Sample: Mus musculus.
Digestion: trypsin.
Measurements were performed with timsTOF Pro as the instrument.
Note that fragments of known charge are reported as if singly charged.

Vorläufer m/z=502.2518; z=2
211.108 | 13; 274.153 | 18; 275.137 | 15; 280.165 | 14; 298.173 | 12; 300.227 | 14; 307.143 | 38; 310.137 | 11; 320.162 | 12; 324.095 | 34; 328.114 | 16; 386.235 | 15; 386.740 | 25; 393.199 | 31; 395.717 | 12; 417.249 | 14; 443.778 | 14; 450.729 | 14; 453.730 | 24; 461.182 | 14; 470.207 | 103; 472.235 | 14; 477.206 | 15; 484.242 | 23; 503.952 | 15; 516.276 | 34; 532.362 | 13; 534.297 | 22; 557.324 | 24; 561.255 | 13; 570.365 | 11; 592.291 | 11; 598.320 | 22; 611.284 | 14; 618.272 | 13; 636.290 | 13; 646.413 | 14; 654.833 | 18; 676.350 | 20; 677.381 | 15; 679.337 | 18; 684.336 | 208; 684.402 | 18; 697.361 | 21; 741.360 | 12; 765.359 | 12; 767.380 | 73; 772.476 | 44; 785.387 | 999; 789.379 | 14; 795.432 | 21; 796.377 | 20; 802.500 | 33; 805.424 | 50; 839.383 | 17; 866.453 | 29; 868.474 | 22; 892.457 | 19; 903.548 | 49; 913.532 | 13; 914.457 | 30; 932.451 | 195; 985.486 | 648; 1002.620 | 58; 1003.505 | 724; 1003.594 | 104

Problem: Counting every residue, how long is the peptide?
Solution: Its length is 7 residues.

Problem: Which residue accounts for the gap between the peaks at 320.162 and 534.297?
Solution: A gap of 214.135 fits lysine (K) with hydroxyisobutyrylation, residue mass 214.132.

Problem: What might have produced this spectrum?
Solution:
1) AFTK[hydroxyisobutyryl]YC[Carbamidomethyl]K: 90%

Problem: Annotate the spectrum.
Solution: y2 = 307.143 | b3 = 320.162 | y5(2+) = 393.199 | y3 = 470.207 | b4-H2O = 516.276 | b4 = 534.297 | b5-H2O = 679.337 | y4 = 684.336 | b5 = 697.361 | y5-H2O = 767.380 | y5 = 785.387 | b6-H2O = 839.383 | y6-H2O = 914.457 | y6 = 932.451

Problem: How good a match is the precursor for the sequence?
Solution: The m/z calculates to 502.2495, so the error is +4.6 ppm.

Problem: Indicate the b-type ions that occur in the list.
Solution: b3, b4 and b5.

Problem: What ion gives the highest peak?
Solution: m/z 785.387 represents y5, namely the last 5 residues (TKYCK), charge 1+.